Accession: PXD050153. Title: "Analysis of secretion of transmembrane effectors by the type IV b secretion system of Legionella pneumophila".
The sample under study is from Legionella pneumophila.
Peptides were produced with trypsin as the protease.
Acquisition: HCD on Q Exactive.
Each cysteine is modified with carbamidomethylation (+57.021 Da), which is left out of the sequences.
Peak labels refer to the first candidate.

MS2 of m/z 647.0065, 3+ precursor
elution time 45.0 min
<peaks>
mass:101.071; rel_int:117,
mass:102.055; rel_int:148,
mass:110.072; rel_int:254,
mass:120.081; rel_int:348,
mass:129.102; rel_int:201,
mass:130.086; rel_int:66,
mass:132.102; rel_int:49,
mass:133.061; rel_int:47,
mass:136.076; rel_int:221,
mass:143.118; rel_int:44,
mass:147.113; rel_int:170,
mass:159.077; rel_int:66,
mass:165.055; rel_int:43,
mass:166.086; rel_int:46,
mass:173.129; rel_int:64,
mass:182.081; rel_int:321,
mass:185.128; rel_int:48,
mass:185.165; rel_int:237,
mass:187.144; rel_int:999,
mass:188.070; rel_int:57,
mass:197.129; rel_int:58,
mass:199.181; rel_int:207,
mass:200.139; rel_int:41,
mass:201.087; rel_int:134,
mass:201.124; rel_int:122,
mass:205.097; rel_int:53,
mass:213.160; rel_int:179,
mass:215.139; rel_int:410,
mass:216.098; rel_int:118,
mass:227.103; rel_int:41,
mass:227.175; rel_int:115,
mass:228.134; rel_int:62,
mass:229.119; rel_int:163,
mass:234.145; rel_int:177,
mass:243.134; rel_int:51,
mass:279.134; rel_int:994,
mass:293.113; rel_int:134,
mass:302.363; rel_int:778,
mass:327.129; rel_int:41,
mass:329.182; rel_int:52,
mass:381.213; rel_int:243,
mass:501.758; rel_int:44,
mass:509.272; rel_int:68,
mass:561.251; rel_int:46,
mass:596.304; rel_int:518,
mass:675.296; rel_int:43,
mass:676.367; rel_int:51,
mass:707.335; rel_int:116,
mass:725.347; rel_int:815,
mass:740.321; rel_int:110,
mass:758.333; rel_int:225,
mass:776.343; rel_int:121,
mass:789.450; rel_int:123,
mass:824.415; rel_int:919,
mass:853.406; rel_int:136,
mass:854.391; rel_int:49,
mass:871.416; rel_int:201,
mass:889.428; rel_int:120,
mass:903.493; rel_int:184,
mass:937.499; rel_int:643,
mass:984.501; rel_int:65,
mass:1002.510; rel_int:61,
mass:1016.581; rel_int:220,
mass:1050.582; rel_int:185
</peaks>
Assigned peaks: 147.113 (y1 +K) | 234.145 (y2 +S) | 381.213 (y3 +F) | 509.272 (y4 +Q) | 596.304 (y5 +S) | 725.347 (y6 +E) | 824.415 (y7 +V) | 937.499 (y8 +L) | 1050.582 (y9 +I) | 215.139 (b2 +TI) | 329.182 (b3 +N) | 675.296 (b7) | 776.343 (b8 +T) | 889.428 (b9 +L) | 1002.510 (b10 +I) | 129.102 (y1-H2O) | 130.086 (y1-NH3) | 707.335 (y6-H2O) | 197.129 (b2-H2O) | 758.333 (b8-H2O) | 871.416 (b9-H2O) | 984.501 (b10-H2O) | 187.144 (a2) | 185.165 (int. LV-CO) | 199.181 (int. LI-CO) | 200.139 (int. IN-CO) | 201.124 (int. VE-CO) | 213.160 (int. LV) | 216.098 (int. SQ) | 227.175 (int. LI) | 228.134 (int. IN) | 229.119 (int. VE) | 101.071 (imm. Q) | 102.055 (imm. E) | 120.081 (imm. F)
Top hit: TINSGDSTLILVESQFSK (confidence 0.99)
Formula: C84H139N21O31; Monoisotopic mass: 1937.9946 Da; Intensity explained: 65%; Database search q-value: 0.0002; Measured neutral mass: 1937.998 Da; Specificity: one end was not made by the enzyme; Order not shown by the fragments: T1-I2, S4-S7